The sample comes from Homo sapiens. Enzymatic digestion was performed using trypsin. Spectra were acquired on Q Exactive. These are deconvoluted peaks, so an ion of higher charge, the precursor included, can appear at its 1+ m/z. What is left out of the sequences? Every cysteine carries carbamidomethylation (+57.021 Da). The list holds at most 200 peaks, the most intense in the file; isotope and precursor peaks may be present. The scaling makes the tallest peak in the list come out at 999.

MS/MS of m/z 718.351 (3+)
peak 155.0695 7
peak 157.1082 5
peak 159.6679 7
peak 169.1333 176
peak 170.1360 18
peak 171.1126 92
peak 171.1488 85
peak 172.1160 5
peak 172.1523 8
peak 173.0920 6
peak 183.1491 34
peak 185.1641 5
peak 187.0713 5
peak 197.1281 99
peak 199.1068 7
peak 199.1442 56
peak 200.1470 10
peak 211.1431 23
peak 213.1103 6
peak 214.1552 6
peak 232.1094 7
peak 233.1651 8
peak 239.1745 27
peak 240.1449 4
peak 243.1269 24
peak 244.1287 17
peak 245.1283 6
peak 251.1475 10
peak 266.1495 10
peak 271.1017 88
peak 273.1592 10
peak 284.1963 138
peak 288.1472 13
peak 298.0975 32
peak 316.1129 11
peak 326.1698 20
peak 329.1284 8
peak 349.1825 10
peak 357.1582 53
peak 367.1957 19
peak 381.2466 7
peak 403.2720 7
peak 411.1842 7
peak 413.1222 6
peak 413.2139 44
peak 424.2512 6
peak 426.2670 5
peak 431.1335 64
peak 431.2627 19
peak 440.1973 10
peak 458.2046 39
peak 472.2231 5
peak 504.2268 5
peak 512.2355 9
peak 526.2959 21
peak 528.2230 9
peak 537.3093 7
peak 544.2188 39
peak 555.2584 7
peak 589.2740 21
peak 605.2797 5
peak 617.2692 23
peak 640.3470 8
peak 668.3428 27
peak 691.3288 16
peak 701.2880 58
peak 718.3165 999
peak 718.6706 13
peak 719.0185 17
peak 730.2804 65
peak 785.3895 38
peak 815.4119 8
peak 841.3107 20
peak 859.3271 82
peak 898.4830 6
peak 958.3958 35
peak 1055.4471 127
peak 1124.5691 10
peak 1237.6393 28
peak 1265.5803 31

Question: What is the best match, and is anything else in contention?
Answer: GLLFPVCTPLPVEGELCHD 0.99

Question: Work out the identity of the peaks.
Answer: b2 at 171.1126, b2 13C at 172.1160, y2 at 271.1017, b3 at 284.1963, int(EGE) at 316.1129, int(PVE) at 326.1698, int(PVC) at 357.1582, a4 at 403.2720, y3-H2O at 413.1222, y3 at 431.1335, b4 at 431.2627, int(PVCT) at 458.2046, int(CTPL) at 472.2231, int(FPVC) at 504.2268, int(PVEGE) at 512.2355, y9(2+) at 528.2230, y4 at 544.2188, int(PVCTP) at 555.2584, int(PVCTPL) at 668.3428, y6 at 730.2804, y7-H2O at 841.3107, y7 at 859.3271, y8 at 958.3958, y9 at 1055.4471, y11 at 1265.5803

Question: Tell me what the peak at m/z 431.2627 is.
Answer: The annotation at m/z 431.2627 is b4, which stands for the first 4 residues (GLLF), charge 1+.